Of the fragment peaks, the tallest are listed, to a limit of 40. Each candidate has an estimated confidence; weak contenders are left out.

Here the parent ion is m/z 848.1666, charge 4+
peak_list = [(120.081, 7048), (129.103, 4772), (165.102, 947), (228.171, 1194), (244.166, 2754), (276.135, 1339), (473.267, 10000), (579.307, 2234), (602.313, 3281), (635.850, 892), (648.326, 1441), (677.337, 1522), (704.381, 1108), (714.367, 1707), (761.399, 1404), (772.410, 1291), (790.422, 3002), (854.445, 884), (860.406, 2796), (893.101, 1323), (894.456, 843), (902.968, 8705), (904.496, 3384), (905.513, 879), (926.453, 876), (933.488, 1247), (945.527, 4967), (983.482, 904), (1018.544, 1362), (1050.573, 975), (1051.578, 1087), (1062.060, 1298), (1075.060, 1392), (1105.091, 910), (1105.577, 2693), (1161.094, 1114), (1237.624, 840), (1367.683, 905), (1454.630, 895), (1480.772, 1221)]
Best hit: VKLEEDPDGEEGSSIPWNHLPDPEIFRQR
Chance of being right: 0.90
Competing matches: n/a
Molecular formula: C149H225N41O50; Monoisotopic mass: 3388.6324 Da; Error: +1.4 ppm; Protein match: Zinc finger protein 24 (ZNF24, P17028); Residues: 26-54; Residues whose order the peaks leave open: V1-K2, L3-D6, G9-E11, G12-I15, P21-D22, P23-R29
Annotation:
m/z 473.27: y7²⁺
m/z 902.97: y14²⁺
m/z 120.08: Imm-F
m/z 945.53: y7
m/z 602.31: y14³⁺
m/z 860.41: y22³⁺
m/z 579.31: y9²⁺
m/z 714.37: b6
m/z 648.33: int PWNHL
m/z 761.40: y12²⁺
m/z 1075.06: y18²⁺
m/z 228.17: b2
m/z 704.38: y11²⁺
m/z 1454.63: b14-H2O
m/z 635.85: y10²⁺
m/z 854.45: y13²⁺
m/z 926.45: b8
m/z 894.46: y14-NH3²⁺

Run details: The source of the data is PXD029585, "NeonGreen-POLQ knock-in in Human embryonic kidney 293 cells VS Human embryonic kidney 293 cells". The material is from Homo sapiens. Proteolysis was carried out with trypsin. Fragment spectra were generated by HCD and measured on Orbitrap Exploris 480.